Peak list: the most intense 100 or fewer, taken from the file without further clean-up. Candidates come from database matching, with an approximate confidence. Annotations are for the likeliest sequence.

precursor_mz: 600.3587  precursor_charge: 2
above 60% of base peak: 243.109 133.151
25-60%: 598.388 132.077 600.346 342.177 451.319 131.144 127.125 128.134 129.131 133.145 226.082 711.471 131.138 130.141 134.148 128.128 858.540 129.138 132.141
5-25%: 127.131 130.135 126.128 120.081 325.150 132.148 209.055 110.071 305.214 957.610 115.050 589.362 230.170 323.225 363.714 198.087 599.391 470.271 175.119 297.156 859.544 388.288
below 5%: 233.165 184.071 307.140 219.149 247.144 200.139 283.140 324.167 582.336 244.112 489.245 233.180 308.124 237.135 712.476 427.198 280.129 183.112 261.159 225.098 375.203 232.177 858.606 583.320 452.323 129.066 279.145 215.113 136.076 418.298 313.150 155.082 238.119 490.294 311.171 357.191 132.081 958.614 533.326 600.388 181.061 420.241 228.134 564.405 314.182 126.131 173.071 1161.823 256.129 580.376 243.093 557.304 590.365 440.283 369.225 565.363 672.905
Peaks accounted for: y1 +K(tmtpro) 451.319, y2 +F 598.388, y3 +L 711.471, y4 +F 858.540, y5 +V 957.610, b2 +NQ 243.109, b3 +V 342.177, b4 +F 489.245, y2-H2O 580.376, b2-H2O 225.098, b2-NH3 226.082, b3-H2O 324.167, b3-NH3 325.150, a2 215.113, a3 314.182, QV-CO internal 200.139, VF-CO internal 219.149, QV internal 228.134, FL-CO internal 233.165, VF internal 247.144, FL internal 261.159, QVF internal 375.203, imm. F 120.081, intact tag 305.214, reporter ion 126.128, reporter ion 126.131, reporter ion 127.125, reporter ion 127.131, reporter ion 128.128, reporter ion 128.134, reporter ion 129.131, reporter ion 129.138, reporter ion 130.135, reporter ion 130.141, reporter ion 131.138, reporter ion 131.144, reporter ion 132.141, reporter ion 132.148, reporter ion 133.145, reporter ion 133.151, reporter ion 134.148, b2 13C 244.112, y1 13C 452.323, y2 13C 599.391, y3 13C 712.476, y4 13C 859.544, y5 13C 958.614
Call: NQVFLFK(tmtpro) [near certain]
Elemental formula: C52[13C]7H91N11[15N]2O13 | Theoretical neutral mass: 1198.7035 Da | Precursor mass error: -0.5 ppm | Share of listed intensity explained: 78% | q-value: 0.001 | From protein: Macrophage metalloelastase (MMP12, P39900)

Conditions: Sample: Homo sapiens. Proteolysis: trypsin. MS2 spectra: HCD, acquired on Orbitrap Exploris 480.